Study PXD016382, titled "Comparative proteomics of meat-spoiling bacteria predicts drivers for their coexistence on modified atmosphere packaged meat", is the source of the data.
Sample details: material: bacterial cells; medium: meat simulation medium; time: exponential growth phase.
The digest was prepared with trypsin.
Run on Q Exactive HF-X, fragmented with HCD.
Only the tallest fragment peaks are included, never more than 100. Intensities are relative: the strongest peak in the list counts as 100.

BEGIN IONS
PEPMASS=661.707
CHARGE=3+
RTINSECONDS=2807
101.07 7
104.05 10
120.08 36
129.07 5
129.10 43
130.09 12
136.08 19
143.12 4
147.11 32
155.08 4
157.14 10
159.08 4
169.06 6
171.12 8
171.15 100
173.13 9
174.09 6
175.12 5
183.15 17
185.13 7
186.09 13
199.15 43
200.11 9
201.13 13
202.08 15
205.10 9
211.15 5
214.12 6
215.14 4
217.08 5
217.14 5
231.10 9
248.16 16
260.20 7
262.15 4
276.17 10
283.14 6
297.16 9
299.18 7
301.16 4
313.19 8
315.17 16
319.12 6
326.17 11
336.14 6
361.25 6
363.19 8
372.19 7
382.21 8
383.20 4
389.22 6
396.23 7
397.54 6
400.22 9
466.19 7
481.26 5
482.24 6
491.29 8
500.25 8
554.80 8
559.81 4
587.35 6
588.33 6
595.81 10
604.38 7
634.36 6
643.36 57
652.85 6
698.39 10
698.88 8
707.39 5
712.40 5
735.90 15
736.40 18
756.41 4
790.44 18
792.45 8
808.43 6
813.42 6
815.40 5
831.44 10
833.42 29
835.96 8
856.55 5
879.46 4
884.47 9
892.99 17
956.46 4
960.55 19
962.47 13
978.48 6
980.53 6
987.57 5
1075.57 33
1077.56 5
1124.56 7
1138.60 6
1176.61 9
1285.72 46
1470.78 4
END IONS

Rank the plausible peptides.
1) VVNSLGQPIDGLGEIKTDK: 0.99

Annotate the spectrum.
147.11 is y(1), 262.15 is y(2), 363.19 is y(3), 491.29 is y(4), 604.38 is y(5), 790.44 is y(7), 960.55 is y(9), 1075.57 is y(10), 1285.72 is y(12), 643.36 is y(12)²⁺, 707.39 is y(13)²⁺, 735.90 is y(14)²⁺, 792.45 is y(15)²⁺, 835.96 is y(16)²⁺, 892.99 is y(17)²⁺, 199.15 is b(2), 313.19 is b(3), 400.22 is b(4), 698.39 is b(7), 129.10 is y(1)-H2O, 130.09 is y(1)-NH3, 634.36 is y(12)-H2O²⁺, 698.88 is y(13)-NH3²⁺, 884.47 is y(17)-NH3²⁺, 382.21 is b(4)-H2O, 383.20 is b(4)-NH3, 171.15 is a(2), 143.12 is int(LG-CO), 171.12 is int(LG), 173.13 is int(SL-CO), 174.09 is int(NS-CO), 183.15 is int(PI-CO), 186.09 is int(GQ), 201.13 is int(SL), 202.08 is int(NS), 211.15 is int(PI), 214.12 is int(VN), 217.08 is int(TD), 283.14 is int(GQP), 297.16 is int(NSL-H2O), 299.18 is int(LGQ), 301.16 is int(VNS), 315.17 is int(NSL), 326.17 is int(PID), 396.23 is int(LGQP), 101.07 is Q immonium, 736.40 is y(14)²⁺ isotope